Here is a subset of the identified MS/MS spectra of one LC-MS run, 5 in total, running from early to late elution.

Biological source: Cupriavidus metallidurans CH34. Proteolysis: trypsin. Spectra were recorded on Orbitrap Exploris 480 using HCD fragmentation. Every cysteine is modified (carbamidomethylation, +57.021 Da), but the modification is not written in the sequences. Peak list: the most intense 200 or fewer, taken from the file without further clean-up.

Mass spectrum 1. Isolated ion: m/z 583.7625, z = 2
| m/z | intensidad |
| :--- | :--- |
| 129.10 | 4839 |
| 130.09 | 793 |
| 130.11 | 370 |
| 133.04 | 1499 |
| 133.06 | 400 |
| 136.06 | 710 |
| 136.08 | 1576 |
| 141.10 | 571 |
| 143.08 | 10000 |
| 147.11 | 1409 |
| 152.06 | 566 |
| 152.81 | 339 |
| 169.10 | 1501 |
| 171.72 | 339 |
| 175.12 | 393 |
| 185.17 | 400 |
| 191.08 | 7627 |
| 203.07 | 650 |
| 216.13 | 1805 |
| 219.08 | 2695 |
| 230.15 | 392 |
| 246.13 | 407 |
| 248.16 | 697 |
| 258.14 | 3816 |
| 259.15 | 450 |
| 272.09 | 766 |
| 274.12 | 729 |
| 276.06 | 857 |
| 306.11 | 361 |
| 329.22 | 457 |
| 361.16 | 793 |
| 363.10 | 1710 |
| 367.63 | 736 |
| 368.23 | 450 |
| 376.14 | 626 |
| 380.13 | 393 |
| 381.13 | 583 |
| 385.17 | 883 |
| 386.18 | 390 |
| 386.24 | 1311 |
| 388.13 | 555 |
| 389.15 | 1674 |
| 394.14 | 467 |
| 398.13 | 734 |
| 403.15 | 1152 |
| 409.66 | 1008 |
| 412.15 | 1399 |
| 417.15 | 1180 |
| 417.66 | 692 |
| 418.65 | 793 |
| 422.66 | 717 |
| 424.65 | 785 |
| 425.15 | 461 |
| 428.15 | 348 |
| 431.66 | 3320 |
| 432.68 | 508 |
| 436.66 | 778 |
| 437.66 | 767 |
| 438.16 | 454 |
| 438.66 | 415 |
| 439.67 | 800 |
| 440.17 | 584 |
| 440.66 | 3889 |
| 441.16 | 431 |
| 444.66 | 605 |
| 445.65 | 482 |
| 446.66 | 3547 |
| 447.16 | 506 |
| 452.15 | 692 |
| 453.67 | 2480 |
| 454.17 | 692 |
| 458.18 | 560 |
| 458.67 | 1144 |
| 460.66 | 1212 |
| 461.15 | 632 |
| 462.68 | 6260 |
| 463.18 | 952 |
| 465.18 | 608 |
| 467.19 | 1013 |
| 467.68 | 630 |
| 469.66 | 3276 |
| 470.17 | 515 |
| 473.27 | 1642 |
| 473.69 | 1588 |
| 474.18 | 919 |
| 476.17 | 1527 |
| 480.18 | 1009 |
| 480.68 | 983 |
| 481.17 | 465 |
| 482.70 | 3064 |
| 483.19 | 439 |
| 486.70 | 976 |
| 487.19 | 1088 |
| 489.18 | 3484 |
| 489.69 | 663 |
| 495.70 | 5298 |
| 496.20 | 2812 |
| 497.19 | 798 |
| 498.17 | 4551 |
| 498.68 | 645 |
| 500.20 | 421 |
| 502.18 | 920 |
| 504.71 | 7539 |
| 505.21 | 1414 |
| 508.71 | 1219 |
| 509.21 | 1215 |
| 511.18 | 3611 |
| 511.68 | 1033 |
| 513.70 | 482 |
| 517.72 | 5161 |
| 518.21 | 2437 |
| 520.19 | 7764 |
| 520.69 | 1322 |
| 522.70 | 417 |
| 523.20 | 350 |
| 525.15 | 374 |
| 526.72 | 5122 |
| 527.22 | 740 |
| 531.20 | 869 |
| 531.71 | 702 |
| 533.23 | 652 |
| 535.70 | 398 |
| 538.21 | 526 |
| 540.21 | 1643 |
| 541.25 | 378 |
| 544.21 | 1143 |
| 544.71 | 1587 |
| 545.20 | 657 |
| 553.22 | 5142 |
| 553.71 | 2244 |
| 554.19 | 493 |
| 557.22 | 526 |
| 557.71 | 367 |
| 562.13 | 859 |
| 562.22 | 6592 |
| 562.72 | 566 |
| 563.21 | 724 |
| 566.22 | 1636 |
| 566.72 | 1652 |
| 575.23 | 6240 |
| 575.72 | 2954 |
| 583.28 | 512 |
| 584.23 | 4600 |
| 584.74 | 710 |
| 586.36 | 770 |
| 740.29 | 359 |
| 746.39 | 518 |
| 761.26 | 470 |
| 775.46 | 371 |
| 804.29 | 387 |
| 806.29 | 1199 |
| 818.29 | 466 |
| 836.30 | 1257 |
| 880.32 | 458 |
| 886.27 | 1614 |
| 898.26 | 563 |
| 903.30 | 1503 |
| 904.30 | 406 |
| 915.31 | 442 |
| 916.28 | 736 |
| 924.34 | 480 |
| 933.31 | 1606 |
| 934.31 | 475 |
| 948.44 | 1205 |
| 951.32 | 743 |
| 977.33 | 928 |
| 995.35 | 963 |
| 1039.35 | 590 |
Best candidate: SMSDCLSKPAA (high, 90%)
Chemical formula: C46H79N13O18S2
Bond coverage: 7 of 10
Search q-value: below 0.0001
Order taken from the database: S1-M2, P9-A11
Labelled peaks:
133.04  C(cam) immonium
143.08  y2-H2O
191.08  a2
219.08  b2
258.14  y3
259.15  y3 M+1
306.11  b3
368.23  y4-H2O
386.24  y4
473.27  y5
586.36  y6
746.39  y7
948.44  y9

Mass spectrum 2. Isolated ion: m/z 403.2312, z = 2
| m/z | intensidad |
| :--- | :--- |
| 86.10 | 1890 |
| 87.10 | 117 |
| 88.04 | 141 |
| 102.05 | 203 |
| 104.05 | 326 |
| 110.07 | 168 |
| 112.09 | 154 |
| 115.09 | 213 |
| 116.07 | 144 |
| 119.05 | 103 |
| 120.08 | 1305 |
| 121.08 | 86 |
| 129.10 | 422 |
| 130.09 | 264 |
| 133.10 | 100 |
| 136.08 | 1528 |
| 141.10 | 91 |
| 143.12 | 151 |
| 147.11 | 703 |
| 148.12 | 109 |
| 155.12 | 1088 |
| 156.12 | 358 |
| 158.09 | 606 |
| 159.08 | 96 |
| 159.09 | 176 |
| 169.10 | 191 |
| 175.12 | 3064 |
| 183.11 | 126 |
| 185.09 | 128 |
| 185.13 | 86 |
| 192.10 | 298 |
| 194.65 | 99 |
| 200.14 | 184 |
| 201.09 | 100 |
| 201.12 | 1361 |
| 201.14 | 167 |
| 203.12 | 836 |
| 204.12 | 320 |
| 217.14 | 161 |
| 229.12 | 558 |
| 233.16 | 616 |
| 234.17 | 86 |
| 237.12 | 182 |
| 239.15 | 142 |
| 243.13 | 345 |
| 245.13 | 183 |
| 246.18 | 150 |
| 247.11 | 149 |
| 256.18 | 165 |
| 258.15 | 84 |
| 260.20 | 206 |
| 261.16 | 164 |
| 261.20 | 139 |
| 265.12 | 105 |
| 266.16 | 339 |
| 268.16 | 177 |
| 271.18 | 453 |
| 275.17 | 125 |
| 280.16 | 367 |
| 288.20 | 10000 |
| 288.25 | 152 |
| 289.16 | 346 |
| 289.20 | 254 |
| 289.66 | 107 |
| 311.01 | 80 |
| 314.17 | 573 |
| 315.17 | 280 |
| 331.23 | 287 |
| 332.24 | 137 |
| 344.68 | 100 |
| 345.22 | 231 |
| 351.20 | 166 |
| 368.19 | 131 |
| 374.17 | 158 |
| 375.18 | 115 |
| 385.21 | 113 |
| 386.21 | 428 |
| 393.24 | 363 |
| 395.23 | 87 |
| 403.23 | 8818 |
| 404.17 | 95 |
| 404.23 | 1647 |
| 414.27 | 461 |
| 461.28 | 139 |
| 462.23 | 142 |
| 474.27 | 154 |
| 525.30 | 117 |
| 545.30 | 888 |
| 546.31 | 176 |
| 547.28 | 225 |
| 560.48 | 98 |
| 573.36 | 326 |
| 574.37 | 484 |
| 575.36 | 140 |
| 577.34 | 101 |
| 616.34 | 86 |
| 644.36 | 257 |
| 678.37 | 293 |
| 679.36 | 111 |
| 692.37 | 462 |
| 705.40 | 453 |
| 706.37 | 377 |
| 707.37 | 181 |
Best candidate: LFAEGLR (very high, 99%)
Chemical formula: C37H60N10O10
Bond coverage: 6 of 6
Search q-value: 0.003
Order taken from the database: none
Labelled peaks:
86.10  L/I immonium
87.10  L/I immonium M+1
102.05  E immonium
112.09  R-NH3 immonium
120.08  F immonium
121.08  F immonium M+1
158.09  y1-NH3
175.12  y1
201.09  internal AE
233.16  a2
234.17  a2 M+1
261.16  b2
271.18  y2-NH3
288.20  y2
289.20  y2 M+1
345.22  y3
403.23  precursor^2+
474.27  y4
545.30  y5
546.31  y5 M+1
692.37  y6

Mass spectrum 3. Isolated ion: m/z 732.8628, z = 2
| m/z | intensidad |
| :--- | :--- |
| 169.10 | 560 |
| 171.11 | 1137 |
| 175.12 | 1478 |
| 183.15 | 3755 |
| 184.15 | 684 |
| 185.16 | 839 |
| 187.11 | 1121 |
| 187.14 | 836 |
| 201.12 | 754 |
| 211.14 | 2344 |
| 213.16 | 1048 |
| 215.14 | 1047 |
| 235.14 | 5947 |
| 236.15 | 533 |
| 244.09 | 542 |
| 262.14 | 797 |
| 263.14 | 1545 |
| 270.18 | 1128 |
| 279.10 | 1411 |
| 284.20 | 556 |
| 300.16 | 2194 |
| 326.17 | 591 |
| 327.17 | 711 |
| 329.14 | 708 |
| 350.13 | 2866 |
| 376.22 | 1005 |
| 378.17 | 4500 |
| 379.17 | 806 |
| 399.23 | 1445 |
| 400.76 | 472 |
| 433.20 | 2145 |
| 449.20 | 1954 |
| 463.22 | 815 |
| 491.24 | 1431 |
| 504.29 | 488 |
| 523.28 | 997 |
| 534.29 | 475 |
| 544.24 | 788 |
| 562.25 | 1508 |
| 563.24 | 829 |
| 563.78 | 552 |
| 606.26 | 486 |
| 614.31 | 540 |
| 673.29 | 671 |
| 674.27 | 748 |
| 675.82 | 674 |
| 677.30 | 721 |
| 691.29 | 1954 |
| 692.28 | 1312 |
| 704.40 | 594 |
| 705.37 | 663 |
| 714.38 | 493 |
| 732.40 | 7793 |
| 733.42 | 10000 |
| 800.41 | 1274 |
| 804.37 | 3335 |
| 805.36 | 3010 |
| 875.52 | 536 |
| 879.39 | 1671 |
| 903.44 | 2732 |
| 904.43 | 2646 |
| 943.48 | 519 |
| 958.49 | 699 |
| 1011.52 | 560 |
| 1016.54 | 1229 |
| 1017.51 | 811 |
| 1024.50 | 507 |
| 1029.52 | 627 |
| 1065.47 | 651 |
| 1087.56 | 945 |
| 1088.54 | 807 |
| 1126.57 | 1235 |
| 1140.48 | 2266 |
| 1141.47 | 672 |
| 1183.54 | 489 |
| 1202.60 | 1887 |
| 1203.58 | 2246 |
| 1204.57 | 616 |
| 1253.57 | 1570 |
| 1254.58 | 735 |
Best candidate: VYDALVLEEGNDK (very high, 99%)
Chemical formula: C64H101N15O24
Bond coverage: 9 of 12
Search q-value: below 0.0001
Order taken from the database: V1-Y2, G10-N11, D12-K13
Labelled peaks:
235.14  a2
236.15  a2 M+1
262.14  y2
263.14  b2
284.20  internal ALV
300.16  internal DAL
350.13  internal YDA
378.17  b3
379.17  b3 M+1
399.23  internal DALV
433.20  y4
449.20  b4
463.22  internal YDAL
544.24  y5-H2O
562.25  y5
673.29  y6-H2O
674.27  y6-NH3
691.29  y6
804.37  y7
903.44  y8
1016.54  y9
1087.56  y10
1202.60  y11
1203.58  b11

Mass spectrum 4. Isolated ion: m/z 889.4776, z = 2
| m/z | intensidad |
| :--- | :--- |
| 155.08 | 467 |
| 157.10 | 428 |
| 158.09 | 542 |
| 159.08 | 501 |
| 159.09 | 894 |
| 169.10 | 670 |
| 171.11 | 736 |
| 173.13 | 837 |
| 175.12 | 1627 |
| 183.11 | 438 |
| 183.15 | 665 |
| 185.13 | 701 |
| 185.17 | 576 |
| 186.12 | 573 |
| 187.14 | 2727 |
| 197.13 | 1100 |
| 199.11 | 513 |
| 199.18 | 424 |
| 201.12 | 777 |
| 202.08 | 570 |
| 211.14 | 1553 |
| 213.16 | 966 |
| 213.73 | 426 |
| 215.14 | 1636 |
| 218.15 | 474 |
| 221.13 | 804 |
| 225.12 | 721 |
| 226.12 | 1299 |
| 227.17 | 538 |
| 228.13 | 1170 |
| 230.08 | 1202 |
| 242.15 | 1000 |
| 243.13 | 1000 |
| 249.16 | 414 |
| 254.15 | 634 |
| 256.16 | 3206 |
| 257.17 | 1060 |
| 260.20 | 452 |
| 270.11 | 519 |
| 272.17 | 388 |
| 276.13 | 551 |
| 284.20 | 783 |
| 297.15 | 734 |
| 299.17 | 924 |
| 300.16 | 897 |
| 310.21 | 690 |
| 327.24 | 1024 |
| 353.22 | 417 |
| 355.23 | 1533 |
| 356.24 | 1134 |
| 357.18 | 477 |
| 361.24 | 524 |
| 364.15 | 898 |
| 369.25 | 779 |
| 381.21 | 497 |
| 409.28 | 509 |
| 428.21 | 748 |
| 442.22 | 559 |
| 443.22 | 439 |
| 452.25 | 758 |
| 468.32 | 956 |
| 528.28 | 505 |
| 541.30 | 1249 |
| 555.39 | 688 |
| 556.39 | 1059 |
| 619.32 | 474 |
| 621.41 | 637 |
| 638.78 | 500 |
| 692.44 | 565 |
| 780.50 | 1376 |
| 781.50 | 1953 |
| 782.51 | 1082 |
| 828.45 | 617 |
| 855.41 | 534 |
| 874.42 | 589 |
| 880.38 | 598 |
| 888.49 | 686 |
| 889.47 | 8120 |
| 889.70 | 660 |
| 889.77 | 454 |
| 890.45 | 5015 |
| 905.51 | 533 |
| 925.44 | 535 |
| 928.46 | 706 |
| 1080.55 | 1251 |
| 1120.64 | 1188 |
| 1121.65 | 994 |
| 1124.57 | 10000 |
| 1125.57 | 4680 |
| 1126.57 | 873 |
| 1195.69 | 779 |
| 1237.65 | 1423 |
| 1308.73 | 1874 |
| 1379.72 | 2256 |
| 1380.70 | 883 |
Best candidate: EIGVAAIPVSAFYSTPR (high, 90%)
Chemical formula: C82H128N20O24
Bond coverage: 7 of 16
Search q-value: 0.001
Order taken from the database: E1-I2, P8-V9, S10-P16
Labelled peaks:
158.09  y1-NH3
175.12  y1
215.14  a2
225.12  b2-H2O
228.13  internal GVA
242.15  internal VAA
243.13  b2
256.16  internal AAI
257.17  internal AAI M+1
299.17  internal GVAA
300.16  b3
310.21  internal IPV
353.22  internal AAIP
355.23  internal VAAI
381.21  b4-H2O
443.22  y4-NH3
452.25  b5-H2O
541.30  b6
928.46  y8
1124.57  y10
1125.57  y10 M+1
1126.57  y10 M+2
1237.65  y11
1379.72  y13

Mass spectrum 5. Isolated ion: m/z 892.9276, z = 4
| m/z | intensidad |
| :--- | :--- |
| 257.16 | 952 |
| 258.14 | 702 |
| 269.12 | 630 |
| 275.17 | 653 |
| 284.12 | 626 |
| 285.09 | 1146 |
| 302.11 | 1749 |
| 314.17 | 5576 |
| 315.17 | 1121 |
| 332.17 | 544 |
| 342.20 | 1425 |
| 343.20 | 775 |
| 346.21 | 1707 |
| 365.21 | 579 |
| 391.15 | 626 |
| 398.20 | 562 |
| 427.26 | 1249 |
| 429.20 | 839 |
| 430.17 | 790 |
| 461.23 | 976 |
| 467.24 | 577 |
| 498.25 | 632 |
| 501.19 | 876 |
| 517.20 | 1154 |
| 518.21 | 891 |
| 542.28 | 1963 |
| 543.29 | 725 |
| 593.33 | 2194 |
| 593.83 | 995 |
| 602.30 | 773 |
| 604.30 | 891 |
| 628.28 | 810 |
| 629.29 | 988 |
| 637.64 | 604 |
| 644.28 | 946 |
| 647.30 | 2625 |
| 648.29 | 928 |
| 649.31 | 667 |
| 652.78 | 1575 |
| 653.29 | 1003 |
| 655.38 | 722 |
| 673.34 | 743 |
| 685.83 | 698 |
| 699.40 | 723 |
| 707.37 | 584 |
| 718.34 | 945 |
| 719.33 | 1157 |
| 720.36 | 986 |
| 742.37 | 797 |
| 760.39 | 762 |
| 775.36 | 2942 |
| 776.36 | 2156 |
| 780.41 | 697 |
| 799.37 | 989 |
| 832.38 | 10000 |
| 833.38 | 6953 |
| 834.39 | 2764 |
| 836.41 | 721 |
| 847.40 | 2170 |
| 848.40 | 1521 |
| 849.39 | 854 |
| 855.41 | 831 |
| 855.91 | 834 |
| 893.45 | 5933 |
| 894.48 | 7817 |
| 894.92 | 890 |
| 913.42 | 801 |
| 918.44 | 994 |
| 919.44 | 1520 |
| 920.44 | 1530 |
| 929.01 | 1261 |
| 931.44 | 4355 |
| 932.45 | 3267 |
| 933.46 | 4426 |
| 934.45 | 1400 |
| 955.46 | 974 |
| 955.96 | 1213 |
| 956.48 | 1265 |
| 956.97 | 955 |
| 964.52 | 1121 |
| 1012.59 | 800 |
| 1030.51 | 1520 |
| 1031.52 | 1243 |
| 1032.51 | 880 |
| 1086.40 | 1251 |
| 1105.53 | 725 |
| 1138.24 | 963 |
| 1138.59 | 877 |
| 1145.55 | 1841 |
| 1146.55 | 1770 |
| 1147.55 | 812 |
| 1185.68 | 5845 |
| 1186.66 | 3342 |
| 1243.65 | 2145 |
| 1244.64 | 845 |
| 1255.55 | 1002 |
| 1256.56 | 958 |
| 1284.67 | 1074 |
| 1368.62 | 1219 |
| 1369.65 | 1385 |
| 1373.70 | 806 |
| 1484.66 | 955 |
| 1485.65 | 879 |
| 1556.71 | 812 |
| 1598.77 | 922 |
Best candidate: AELLDLSCGNVHSGTLGNAISQWDVVGGAGEDAQK (high, 90%)
Chemical formula: C150H238N44O55S
Bond coverage: 15 of 34
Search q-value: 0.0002
Order taken from the database: A1-L3, S7-A19, I20-W23, G30-E31, Q34-K35
Labelled peaks:
257.16  y2-H2O
258.14  y2-NH3
275.17  y2
314.17  b3
315.17  b3 M+1
342.20  internal LLD
346.21  y3
427.26  b4
430.17  internal QWD
461.23  y4
517.20  internal SQWD
542.28  b5
543.29  b5 M+1
629.29  y6-H2O
647.30  y6
655.38  b6
718.34  y7
775.36  y8
776.36  y8 M+1
832.38  y9
833.38  y9 M+1
834.39  y9 M+2
931.44  y10
932.45  y10 M+1
955.46  b19^2+
955.96  b19^2+ M+1
1030.51  y11
1145.55  y12
1146.55  y12 M+1
1147.55  y12 M+2